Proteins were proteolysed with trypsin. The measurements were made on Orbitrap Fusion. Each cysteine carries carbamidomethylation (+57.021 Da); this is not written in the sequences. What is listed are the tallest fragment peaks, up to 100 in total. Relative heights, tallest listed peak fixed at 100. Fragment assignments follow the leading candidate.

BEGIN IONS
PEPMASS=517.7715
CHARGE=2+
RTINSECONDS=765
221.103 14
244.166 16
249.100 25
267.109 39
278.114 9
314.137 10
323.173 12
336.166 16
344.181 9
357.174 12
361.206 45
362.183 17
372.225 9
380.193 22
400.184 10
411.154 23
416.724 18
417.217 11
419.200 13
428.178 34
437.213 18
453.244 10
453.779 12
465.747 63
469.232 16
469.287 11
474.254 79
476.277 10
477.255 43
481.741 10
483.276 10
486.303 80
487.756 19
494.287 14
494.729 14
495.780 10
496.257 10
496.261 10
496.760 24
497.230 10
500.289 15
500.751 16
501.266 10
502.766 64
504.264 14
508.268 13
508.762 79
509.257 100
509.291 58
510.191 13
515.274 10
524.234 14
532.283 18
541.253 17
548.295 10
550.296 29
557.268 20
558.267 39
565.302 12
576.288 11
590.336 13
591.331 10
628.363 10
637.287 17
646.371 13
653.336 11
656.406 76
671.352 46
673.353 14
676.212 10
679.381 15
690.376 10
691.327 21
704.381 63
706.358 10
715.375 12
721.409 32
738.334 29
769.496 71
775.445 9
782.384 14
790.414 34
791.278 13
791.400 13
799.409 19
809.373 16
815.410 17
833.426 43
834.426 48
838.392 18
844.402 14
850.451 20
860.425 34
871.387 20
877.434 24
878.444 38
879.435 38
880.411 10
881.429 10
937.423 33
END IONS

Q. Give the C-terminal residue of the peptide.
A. The residue is arginine (R).

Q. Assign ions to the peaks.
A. 494.29 y3, 721.41 y5, 361.21 y5^2, 850.45 y6, 474.25 y7^2, 314.14 b3, 428.18 b4, 541.25 b5, 860.43 b7, 477.26 y3-NH3, 590.34 y4-NH3, 704.38 y5-NH3, 833.43 y6-NH3, 416.72 y6-H2O^2, 417.22 y6-NH3^2, 465.75 y7-NH3^2, 411.15 b4-NH3, 524.23 b5-NH3, 400.18 a4, 508.76 p-H2O^2, 509.26 p-NH3^2, 357.17 ENI internal

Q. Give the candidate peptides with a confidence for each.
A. {"SPENIYRR": "very strong"}
Probable second peptide in the scan: EHLGLPNKK/2 at m/z 518.30, with 267.11 b2, 380.19 b3, 437.21 b4, 486.30 y4, 550.30 b5, 656.41 y6, 769.50 y7